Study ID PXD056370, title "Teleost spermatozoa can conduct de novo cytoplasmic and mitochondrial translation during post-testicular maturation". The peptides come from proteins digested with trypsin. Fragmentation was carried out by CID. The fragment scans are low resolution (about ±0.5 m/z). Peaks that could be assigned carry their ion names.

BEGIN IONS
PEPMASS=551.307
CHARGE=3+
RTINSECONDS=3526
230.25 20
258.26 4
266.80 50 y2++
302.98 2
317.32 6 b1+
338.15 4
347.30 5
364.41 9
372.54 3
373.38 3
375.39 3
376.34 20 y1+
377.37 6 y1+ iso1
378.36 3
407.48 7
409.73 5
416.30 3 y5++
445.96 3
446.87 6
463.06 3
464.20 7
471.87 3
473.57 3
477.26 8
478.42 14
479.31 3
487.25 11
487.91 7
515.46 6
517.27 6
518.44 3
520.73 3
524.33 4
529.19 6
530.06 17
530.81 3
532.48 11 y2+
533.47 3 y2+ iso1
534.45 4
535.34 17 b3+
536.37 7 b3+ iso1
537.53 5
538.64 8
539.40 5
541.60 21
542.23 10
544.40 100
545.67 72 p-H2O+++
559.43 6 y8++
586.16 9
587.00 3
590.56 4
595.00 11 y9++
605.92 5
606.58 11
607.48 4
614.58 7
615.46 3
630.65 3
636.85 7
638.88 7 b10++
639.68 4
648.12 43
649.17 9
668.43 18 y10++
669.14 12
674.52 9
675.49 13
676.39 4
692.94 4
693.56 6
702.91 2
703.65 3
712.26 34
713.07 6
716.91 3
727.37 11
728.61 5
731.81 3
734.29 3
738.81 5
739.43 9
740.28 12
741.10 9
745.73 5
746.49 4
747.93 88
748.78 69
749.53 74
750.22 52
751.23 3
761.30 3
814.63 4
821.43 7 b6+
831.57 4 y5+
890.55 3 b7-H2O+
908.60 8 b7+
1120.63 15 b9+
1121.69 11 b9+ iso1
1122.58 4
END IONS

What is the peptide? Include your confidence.
[+229.1629]-SFAASQSPDRK[+229.1629]
Confidence: near certain

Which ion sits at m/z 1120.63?
The peak at m/z 1120.63 is the ion b9+, which here means the first 9 residues (SFAASQSPD), charge 1+.

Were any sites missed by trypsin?
1: after R10.